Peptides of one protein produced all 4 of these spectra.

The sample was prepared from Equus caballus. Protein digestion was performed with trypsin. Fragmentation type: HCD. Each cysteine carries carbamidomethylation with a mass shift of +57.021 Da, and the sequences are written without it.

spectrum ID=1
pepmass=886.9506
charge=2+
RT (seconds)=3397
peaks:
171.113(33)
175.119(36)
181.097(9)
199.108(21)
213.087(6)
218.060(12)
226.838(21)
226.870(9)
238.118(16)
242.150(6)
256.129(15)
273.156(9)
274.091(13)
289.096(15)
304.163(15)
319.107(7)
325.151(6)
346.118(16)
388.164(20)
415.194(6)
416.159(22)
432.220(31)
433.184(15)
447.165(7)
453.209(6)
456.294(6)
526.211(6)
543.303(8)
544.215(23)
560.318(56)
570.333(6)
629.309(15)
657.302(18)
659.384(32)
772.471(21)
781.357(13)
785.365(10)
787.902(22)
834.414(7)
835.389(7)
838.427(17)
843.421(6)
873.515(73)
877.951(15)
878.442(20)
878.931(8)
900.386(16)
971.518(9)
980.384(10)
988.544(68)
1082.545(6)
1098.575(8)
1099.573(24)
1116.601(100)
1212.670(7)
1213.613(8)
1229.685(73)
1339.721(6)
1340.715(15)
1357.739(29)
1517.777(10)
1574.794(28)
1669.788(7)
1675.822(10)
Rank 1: PTGCQLQDTLVKQER (prob. 99%)
Peak labels:
171.11  a2
175.12  y1
181.10  b2-H2O
199.11  b2
218.06  internal GC
238.12  b3-H2O
242.15  internal QL
256.13  b3
289.10  internal CQ
304.16  y2
319.11  internal TGC
346.12  internal GCQ
388.16  a4
415.19  y3-NH3
416.16  b4
432.22  y3
447.17  internal TGCQ
526.21  b5-H2O
544.22  b5
560.32  y4
629.31  a6
657.30  b6
659.38  y5
772.47  y6
785.37  b7
787.90  y13++
838.43  y14++
873.52  y7
877.95  parent-H2O++
878.44  parent-NH3++
900.39  b8
971.52  y8-NH3
988.54  y8
1099.57  y9-NH3
1116.60  y9
1229.69  y10
1339.72  y11-H2O
1340.72  y11-NH3
1357.74  y11
1517.78  y12
1574.79  y13

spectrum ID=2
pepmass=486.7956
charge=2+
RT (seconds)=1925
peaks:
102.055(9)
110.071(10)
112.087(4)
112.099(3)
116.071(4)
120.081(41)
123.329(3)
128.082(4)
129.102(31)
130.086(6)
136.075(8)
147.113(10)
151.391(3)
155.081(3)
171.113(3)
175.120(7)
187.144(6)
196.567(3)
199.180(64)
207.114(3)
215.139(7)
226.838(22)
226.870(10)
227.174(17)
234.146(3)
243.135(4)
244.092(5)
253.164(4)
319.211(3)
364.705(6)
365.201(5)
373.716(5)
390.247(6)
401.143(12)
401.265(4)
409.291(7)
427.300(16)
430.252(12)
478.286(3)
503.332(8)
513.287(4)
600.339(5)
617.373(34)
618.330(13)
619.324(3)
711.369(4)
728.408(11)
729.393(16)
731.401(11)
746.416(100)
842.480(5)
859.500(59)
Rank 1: ILENLRSK (prob. 99%)
Peak labels:
102.06  Imm-E
112.09  Imm-R-NH3
129.10  y1-H2O
130.09  y1-NH3
147.11  y1
199.18  a2
215.14  internal LE-CO
227.17  b2
234.15  y2
243.14  internal LE
244.09  internal EN
364.71  y6-H2O++
365.20  y6-NH3++
373.72  y6++
390.25  y3
430.25  y7++
478.29  parent-NH3++
503.33  y4
617.37  y5
728.41  y6-H2O
729.39  y6-NH3
746.42  y6
842.48  y7-NH3
859.50  y7

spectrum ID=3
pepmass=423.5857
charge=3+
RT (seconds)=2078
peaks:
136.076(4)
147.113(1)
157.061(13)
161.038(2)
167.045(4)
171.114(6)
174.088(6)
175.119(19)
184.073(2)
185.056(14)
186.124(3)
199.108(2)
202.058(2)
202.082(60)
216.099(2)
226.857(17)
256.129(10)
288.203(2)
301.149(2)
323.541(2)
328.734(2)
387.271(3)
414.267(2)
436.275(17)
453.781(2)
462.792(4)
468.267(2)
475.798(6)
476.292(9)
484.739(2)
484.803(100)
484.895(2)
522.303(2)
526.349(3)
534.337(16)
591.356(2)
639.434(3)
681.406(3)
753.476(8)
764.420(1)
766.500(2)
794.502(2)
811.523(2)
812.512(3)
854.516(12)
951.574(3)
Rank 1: SNVPTNIRVLR (prob. 99%)
Peak labels:
171.11  internal PT-CO
174.09  a2
175.12  y1
184.07  b2-H2O
185.06  b2-NH3
199.11  internal PT
202.08  b2
216.10  internal TN
288.20  y2
301.15  b3
323.54  y8+++
328.73  y5++
387.27  y3
436.28  y7++
475.80  y8-H2O++
476.29  y8-NH3++
484.80  y8++
526.35  y4-NH3
534.34  y9++
591.36  y10++
639.43  y5-NH3
681.41  internal PTNIRV
753.48  y6-NH3
854.52  y7-NH3
951.57  y8-NH3

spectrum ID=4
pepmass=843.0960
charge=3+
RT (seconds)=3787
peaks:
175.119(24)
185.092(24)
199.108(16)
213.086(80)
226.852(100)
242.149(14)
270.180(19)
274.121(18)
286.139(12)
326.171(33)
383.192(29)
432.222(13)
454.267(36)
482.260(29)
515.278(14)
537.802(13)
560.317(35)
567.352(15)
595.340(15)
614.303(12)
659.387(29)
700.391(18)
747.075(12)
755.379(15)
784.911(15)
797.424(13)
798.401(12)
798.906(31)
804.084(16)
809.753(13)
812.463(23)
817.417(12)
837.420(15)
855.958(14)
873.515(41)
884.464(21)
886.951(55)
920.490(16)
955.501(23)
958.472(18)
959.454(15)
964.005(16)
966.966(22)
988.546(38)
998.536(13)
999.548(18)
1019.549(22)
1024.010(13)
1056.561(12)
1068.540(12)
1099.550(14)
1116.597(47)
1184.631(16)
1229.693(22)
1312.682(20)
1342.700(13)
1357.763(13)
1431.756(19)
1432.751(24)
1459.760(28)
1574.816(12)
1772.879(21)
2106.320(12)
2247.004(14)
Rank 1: PDLGVLCPTGCQLQDTLVKQER (prob. 99%)
Peak labels:
175.12  y1
185.09  a2
199.11  internal PT
213.09  b2
242.15  internal QL
270.18  internal LGV
274.12  internal LC
286.14  internal DLG
326.17  b3
383.19  b4
432.22  y3
454.27  a5
482.26  b5
560.32  y4
567.35  a6
595.34  b6
659.39  y5
755.38  b7
837.42  parent-NH3+++
873.52  y7
886.95  y15++
958.47  y16-NH3++
966.97  y16++
988.55  y8
1116.60  y9
1229.69  y10
1357.76  y11
1574.82  y13
1772.88  y15

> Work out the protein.
Fibrinogen beta chain (FGB, F6PH38).

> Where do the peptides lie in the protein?
PDLGVLCPTGCQLQDTLVKQER (104-125), PTGCQLQDTLVKQER (111-125), SNVPTNIRVLR (193-203), ILENLRSK (205-212).

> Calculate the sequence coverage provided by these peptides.
Of the 495 residues in the protein, the peptides cover 41, or 8%.